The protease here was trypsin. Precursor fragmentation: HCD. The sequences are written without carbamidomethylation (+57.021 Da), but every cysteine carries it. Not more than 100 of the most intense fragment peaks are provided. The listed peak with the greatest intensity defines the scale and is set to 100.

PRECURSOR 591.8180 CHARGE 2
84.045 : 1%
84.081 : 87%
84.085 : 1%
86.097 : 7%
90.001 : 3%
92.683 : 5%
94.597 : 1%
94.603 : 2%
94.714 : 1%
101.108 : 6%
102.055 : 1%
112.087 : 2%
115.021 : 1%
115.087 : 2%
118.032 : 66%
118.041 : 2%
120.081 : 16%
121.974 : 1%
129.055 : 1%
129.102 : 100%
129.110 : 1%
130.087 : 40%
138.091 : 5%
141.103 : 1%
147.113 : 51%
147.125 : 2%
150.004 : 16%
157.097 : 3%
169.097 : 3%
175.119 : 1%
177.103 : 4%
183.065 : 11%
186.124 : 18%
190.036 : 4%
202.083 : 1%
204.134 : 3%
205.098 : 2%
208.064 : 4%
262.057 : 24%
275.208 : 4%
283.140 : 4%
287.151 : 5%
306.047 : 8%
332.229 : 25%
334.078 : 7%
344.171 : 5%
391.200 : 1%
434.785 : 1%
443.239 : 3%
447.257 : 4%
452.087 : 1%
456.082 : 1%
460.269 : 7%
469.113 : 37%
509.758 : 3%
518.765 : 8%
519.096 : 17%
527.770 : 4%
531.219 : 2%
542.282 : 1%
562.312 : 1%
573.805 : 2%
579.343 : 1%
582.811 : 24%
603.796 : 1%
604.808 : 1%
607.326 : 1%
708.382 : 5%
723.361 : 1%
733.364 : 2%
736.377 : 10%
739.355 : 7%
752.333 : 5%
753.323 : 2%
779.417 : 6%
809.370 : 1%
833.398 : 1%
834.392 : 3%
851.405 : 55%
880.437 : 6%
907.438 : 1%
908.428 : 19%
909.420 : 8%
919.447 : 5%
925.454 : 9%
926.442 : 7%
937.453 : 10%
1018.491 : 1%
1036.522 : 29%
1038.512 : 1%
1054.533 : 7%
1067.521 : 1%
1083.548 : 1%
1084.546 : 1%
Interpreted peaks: 84.05 immonium E-H2O, 84.08 immonium K-NH3, 101.11 immonium K, 102.06 immonium E, 112.09 immonium R-NH3, 120.08 immonium F, 129.10 a2, 130.09 y1-NH3, 147.11 y1, 157.10 b2, 177.10 internal GF-CO, 186.12 internal GK, 205.10 internal GF, 275.21 y2, 332.23 y3, 443.24 b4-NH3, 447.26 y4, 460.27 b4, 509.76 b9-H2O++, 518.77 b9++, 542.28 y9++, 582.81 precursor-H2O++, 708.38 a6, 723.36 y6, 736.38 b6, 833.40 b7-H2O, 851.41 b7, 880.44 a8, 908.43 b8, 1036.52 b9
ID: VGFRFEDGKK
Est. probability: 0.99
PTMs: none
Formula: C54H83N15O15
Calculated mass: 1181.6193 Da
Mass error: +1.8 ppm
Matched intensity: 61%
Backbone bonds with an ion: 7 of 9
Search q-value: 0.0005